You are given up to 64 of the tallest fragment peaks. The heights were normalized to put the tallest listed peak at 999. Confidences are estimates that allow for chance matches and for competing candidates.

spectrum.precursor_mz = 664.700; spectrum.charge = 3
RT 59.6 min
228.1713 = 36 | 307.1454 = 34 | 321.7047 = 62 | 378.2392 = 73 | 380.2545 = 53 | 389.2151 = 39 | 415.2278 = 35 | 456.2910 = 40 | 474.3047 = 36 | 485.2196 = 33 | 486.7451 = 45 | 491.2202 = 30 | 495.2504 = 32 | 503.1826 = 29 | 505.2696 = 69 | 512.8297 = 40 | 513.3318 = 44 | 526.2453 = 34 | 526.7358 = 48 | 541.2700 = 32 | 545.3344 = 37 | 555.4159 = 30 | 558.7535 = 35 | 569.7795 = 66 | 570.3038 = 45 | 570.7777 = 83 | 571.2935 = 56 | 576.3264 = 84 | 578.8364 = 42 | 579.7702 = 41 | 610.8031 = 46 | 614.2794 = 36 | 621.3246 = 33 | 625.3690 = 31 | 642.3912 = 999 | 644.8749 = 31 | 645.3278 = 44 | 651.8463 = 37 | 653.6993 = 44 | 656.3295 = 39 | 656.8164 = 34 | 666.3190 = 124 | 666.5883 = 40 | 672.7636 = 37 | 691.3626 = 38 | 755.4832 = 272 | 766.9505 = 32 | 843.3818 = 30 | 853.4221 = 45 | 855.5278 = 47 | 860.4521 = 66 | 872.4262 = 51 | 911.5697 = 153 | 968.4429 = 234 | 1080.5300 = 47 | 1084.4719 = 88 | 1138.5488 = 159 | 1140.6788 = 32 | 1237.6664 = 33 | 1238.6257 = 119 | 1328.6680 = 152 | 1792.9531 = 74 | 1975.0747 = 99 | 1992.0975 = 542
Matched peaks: y4 (545.3344); y5 (642.3912); y5++ (321.7047); y6 (755.4832); y6++ (378.2392); y8 (911.5697); y8++ (456.2910); y9++ (512.8297); y16 (1792.9531); b5 (505.2696); b8 (853.4221); b9 (968.4429); b10++ (541.2700); b11 (1138.5488); b11++ (569.7795); y3-NH3 (415.2278); y5-NH3 (625.3690); b12-NH3++ (610.8031); prec (1992.0975); y9++ isotope (513.3318)
Possible sequences:
1. KAAAYANYDLGVLPIEKR: 99%
Mods: none; Elemental formula: C91H146N24O26; Calculated mass: 1991.0840 Da; Backbone bonds with an ion: 9 of 17; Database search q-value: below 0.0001; Species: Flavobacterium johnsoniae; Neutral mass: 1991.078 Da; Residues whose order the peaks leave open: K1-A2, A3-Y5, A6-Y8, I15-R18

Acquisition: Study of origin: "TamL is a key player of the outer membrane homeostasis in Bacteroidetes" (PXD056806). This sample is of Flavobacterium johnsoniae origin. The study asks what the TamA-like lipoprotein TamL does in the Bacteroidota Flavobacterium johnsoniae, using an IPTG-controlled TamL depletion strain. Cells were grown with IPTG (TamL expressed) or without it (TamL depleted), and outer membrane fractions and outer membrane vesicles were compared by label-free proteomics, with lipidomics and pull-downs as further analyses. Recorded for this sample: medium: CYE medium. Protease: trypsin. Measured on timsTOF Pro.